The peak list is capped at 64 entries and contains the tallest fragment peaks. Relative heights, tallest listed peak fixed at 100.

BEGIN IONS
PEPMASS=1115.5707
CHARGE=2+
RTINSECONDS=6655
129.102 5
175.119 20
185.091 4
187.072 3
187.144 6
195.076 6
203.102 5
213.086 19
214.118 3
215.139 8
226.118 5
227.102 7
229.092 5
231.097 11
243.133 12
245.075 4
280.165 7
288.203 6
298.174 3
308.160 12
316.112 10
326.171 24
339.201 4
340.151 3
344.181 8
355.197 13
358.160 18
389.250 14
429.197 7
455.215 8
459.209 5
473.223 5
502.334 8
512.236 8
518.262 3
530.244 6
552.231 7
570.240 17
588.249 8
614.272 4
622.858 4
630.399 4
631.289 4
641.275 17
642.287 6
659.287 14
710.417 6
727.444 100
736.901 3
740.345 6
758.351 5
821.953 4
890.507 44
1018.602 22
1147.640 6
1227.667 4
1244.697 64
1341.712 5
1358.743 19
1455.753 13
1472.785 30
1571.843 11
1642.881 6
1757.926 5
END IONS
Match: ETLEDAVNNPEKYPQLTIR
Assignment confidence: firm
Chemical formula: C97H156N26O34; Mass error: -0.4 ppm; Bond coverage: 17 of 18; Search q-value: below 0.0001; From protein: Autonomous glycyl radical cofactor (grcA, B4F057); Protein positions: 81-99; Species: Proteus mirabilis; Measured neutral mass: 2229.127 Da; Stretches of unproven order: E1-T2
Fragment assignments:
ion	m/z
y1	175.119
y2	288.203
y3	389.250
y4	502.334
y5	630.399
y6	727.444
y7	890.507
y8	1018.602
y9	1147.640
y10	1244.697
y10^2+	622.858
y11	1358.743
y12	1472.785
y12^2+	736.901
y13	1571.843
y14	1642.881
y14^2+	821.953
y15	1757.926
b2	231.097
b3	344.181
b4	473.223
b5	588.249
b6	659.287
b7	758.351
y6-NH3	710.417
y10-NH3	1227.667
y11-NH3	1341.712
y12-NH3	1455.753
b2-H2O	213.086
b3-H2O	326.171
b4-H2O	455.215
b5-H2O	570.240
b6-H2O	641.275
b7-H2O	740.345
a2	203.102
a6	631.289
internal DA	187.072
internal TL-CO	187.144
internal VN	214.118
internal TL	215.139
internal PQ	226.118
internal PE	227.102
internal NN	229.092
internal LE	243.133
internal ED	245.075
internal EDA	316.112
internal PQL	339.201
internal LED-H2O	340.151
internal PEK	355.197
internal LED	358.160
internal LEDA	429.197
internal TLED	459.209
internal PEKY	518.262

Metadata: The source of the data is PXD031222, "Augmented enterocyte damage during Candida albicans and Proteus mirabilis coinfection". Species in the dataset: Candida albicans and Proteus mirabilis HI4320. Experimental condition: strain: HI4320; medium: KBM cell culture medium; treatment: none (unconditioned medium); time: 5 h. Digestion was done with trypsin. Instrument = Q Exactive HF.